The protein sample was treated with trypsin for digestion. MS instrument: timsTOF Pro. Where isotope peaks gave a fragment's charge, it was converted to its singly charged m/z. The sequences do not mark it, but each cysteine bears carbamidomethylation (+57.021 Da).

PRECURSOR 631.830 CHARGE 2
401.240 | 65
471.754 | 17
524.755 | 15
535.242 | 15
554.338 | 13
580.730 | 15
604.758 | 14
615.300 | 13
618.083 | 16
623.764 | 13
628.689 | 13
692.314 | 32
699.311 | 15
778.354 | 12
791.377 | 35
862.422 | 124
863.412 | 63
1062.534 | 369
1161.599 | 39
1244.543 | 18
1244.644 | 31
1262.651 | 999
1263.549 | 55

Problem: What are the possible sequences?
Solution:
1. TVK(+72.02)AVEDEATK (0.90)

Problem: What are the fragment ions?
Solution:
b3: 401.240
y6: 692.314
y7: 791.377
y8: 862.422
y9: 1062.534
y10: 1161.599
p: 1262.651

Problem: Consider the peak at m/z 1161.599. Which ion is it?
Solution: You are looking at y10 at m/z 1161.599, which corresponds to the last 10 residues (VKAVEDEATK), charge 1+.